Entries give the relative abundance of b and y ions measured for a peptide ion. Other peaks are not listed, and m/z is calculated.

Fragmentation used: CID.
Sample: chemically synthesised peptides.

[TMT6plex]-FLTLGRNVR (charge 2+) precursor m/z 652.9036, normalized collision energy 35
1130.688|999 <b8>
565.848|574 <b8²⁺>
928.569|510 <y8>
601.353|500 <y5>
377.239|489 <b1>
591.370|404 <b3>
815.485|319 <y7>
516.314|287 <b7²⁺>
459.292|276 <b6²⁺>
490.323|276 <b2>
704.454|244 <b4>
301.180|223 <y5²⁺>
388.230|202 <y3>
714.437|159 <y6>
544.331|149 <y4>
917.577|149 <b6>
1031.620|128 <b7>
761.476|74 <b5>
464.788|53 <y8²⁺>
357.722|32 <y6²⁺>
408.246|32 <y7²⁺>
274.187|21 <y2>
272.669|11 <y4²⁺>

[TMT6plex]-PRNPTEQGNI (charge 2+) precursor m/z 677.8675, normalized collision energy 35
661.315|999 <y6>
462.759|736 <b6²⁺>
597.367|461 <b3>
924.510|263 <b6>
526.788|198 <b7²⁺>
398.237|143 <b5²⁺>
758.368|143 <y7>
483.324|132 <b2>
431.225|99 <y4>
1109.590|88 <b8>
795.467|77 <b5>
1052.569|66 <b7>
246.145|55 <y2>
560.267|55 <y5>
694.420|44 <b4>
872.411|33 <y8>
303.166|22 <y3>
327.223|22 <b1>

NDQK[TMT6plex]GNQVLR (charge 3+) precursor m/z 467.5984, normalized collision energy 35
522.330|999 <y7²⁺>
586.359|874 <y8²⁺>
358.136|575 <b3>
686.394|437 <y6>
515.330|337 <y4>
230.077|300 <b2>
443.733|300 <b6²⁺>
387.271|287 <y3>
288.203|187 <y2>
629.373|187 <y5>
175.119|162 <y1>
507.762|162 <b7²⁺>
386.711|125 <b5²⁺>
557.296|125 <b8²⁺>
643.873|125 <y9²⁺>
613.838|100 <b9²⁺>
315.190|75 <y5²⁺>
343.701|50 <y6²⁺>
258.169|12 <y4²⁺>

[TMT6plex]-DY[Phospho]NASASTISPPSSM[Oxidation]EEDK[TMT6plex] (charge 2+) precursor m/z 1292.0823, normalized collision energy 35
1264.593|999 <y9>
1351.625|569 <y10>
931.376|120 <b6>
1167.540|120 <y8>
1232.540|120 <b9>
1319.572|100 <b10>
1652.789|100 <y13>
376.276|90 <y1>
773.307|90 <b4>
702.270|70 <b3>
1464.709|70 <y11>
1070.487|60 <y7>
1565.757|60 <y12>
896.423|50 <y5>
983.455|50 <y6>
1018.408|50 <b7>
1723.826|50 <y14>
1810.858|50 <y15>
620.345|40 <y3>
491.303|30 <y2>
588.227|30 <b2>
749.388|30 <y4>
860.339|30 <b5>
1881.895|20 <y16>
1963.819|20 <b16>
1119.456|10 <b8>
1416.625|10 <b11>

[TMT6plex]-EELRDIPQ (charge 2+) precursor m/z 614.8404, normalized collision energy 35
436.737|999 <b5²⁺>
541.806|290 <b7²⁺>
488.255|280 <b2>
244.129|200 <y2>
741.425|200 <y6>
493.279|190 <b6²⁺>
872.468|180 <b5>
435.738|110 <y7²⁺>
601.339|110 <b3>
359.213|100 <b1>
985.552|100 <b6>
357.213|80 <y3>
870.468|70 <y7>
379.224|60 <b4²⁺>
472.240|40 <y4>
757.441|30 <b4>
314.674|20 <y5²⁺>
371.216|20 <y6²⁺>
628.341|20 <y5>

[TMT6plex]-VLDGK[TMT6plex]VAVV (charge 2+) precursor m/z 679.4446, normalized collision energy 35
620.905|999 <b8²⁺>
571.371|859 <b7²⁺>
557.350|609 <b3>
801.540|490 <y6>
535.852|260 <b6²⁺>
1029.651|160 <y8>
329.239|100 <b1>
486.318|100 <b5²⁺>
916.567|90 <y7>
442.323|80 <b2>
614.371|20 <b4>
744.518|10 <y5>

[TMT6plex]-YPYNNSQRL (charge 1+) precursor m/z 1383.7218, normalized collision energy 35
1252.627|999 <b8>
1096.526|390 <b7>
991.496|330 <y8>
881.435|260 <b5>
968.468|240 <b6>
767.393|170 <b4>
653.350|100 <b3>
617.337|70 <y5>
393.234|60 <b1>
731.379|40 <y6>
416.262|20 <y3>
503.294|20 <y4>
894.443|20 <y7>
490.286|10 <b2>

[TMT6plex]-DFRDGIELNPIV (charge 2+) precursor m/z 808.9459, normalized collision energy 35
645.338|999 <b9²⁺>
750.406|999 <b11²⁺>
693.864|829 <b10²⁺>
1289.669|340 <b9>
763.394|300 <b4>
531.775|230 <b7²⁺>
442.266|210 <y4>
1272.695|200 <y11>
636.851|140 <y11²⁺>
588.317|130 <b8²⁺>
345.197|120 <b1>
1062.542|100 <b7>
1175.626|90 <b8>
328.223|70 <y3>
492.266|60 <b2>
1125.626|60 <y10>
648.367|50 <b3>
933.499|50 <b6>
684.393|40 <y6>
854.498|30 <y8>
467.253|20 <b6²⁺>
563.317|20 <y10²⁺>
820.415|20 <b5>
555.350|10 <y5>
1386.721|10 <b10>

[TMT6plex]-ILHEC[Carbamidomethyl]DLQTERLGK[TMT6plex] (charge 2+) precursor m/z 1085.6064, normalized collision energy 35
1173.715|999 <y8>
997.497|959 <b6>
914.483|310 <y13²⁺>
1714.874|240 <y12>
702.482|230 <y4>
1448.773|220 <y10>
722.440|200 <b4>
1827.958|190 <y13>
456.338|170 <b2>
857.941|160 <y12²⁺>
1577.815|160 <y11>
593.397|140 <b3>
1468.730|120 <b10>
932.573|100 <y6>
1060.631|100 <y7>
343.254|90 <b1>
1238.640|90 <b8>
1288.742|90 <y9>
1110.582|70 <b7>
546.381|60 <y3>
724.890|50 <y10²⁺>
831.525|50 <y5>
882.471|50 <b5>
433.297|40 <y2>
789.411|40 <y11²⁺>
812.919|40 <b11²⁺>
897.972|40 <b13²⁺>
1624.831|40 <b11>
376.276|30 <y1>
587.361|30 <y8²⁺>
869.461|30 <b12²⁺>
1737.916|30 <b12>
1339.688|20 <b9>
1794.937|20 <b13>

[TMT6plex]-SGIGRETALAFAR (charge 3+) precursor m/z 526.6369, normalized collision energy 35
593.343|999 <b10²⁺>
666.877|879 <b11²⁺>
702.396|669 <b12²⁺>
464.262|490 <y4>
350.719|460 <b5²⁺>
577.346|460 <y5>
487.308|360 <b3>
648.383|340 <y6>
749.430|340 <y7>
557.825|320 <b9²⁺>
878.473|280 <y8>
544.329|250 <b4>
631.354|220 <y12²⁺>
175.119|200 <y1>
465.764|200 <b7²⁺>
393.224|180 <y3>
501.283|170 <b8²⁺>
415.240|120 <b6²⁺>
374.224|100 <b2>
546.301|60 <y10²⁺>
1185.679|60 <b10>
602.844|50 <y11²⁺>
246.156|40 <y2>
317.202|40 <b1>
197.116|30 <y3²⁺>
289.176|30 <y5²⁺>
375.219|20 <y7²⁺>
439.740|20 <y8²⁺>
1001.558|20 <b8>
1114.642|20 <b9>